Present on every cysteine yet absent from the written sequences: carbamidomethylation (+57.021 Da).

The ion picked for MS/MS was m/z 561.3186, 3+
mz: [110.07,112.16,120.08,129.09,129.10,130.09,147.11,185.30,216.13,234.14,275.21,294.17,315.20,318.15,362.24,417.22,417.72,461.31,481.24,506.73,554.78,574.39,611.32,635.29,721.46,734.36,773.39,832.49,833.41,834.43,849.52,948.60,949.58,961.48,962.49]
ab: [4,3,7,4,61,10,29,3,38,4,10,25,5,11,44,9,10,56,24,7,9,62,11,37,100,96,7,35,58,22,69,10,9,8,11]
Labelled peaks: [(147.11, "y1 +K"), (275.21, "y2 +K"), (362.24, "y3 +S"), (461.31, "y4 +V"), (574.39, "y5 +L"), (721.46, "y6 +F"), (849.52, "y7 +Q"), (948.60, "y8 +V"), (294.17, "b2 +HR"), (635.29, "b5 +PED"), (318.15, "b5^2"), (734.36, "b6 +V"), (417.22, "b7^2 +V"), (961.48, "b8 +Q"), (481.24, "b8^2"), (554.78, "b9^2 +F"), (611.32, "b10^2 +L"), (129.10, "y1-H2O"), (130.09, "y1-NH3"), (832.49, "y7-NH3"), (216.13, "internal SK"), (315.20, "internal VSK"), (110.07, "H immonium"), (120.08, "F immonium"), (417.72, "b7^2 M+1")]
Top hit: HRPEDVVQFLVSKK
Probability: 99%
Calculated monoisotopic mass: 1680.9311 Da
Backbone bonds with an ion: 10 of 13
Protein match: HCLS1-binding protein 3 (HS1BP3, Q53T59)

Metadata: The sample material stems from Homo sapiens. Digestion enzyme: trypsin. Peptides were fragmented with HCD.